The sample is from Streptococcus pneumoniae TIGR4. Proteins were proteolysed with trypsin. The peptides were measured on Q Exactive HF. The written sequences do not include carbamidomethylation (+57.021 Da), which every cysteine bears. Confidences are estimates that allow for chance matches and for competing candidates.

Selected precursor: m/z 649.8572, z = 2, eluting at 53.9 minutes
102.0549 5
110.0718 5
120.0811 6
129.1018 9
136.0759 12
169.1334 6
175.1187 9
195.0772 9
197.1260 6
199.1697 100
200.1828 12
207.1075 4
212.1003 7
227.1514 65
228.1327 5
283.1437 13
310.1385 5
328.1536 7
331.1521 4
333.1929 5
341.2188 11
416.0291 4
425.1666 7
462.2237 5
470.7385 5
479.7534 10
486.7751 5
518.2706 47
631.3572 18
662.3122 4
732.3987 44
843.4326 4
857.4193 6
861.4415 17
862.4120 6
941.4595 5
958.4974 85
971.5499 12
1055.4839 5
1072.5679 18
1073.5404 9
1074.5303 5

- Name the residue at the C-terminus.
  That is arginine (R).

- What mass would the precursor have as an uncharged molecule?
  Evaluating 2 × (m/z − 1.00728) gives 1297.700 Da.

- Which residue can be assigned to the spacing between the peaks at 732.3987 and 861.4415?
  Here the gap is 129.0428, a match for glutamate (E) with its residue mass of 129.0426.

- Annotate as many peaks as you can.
  y1 = 175.12, y3 = 333.19, y5 = 518.27, y6 = 631.36, y7 = 732.40, y8 = 861.44, y9 = 958.50, y9^2 = 479.75, b3 = 341.22, y8-18 = 843.43, y9-17 = 941.46, y9-18^2 = 470.74, IN internal = 228.13, PET-18 internal = 310.14, PET internal = 328.15, immonium E = 102.05

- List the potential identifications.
  LINPETIGQASR (0.99)

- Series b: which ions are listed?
  b3.

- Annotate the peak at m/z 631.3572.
  The signal at m/z 631.3572 corresponds to y6, namely the last 6 residues (IGQASR), charge 1+.

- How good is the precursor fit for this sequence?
  Calculated m/z: 649.8568; error: +0.6 ppm.

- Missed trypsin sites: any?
  Count: 0.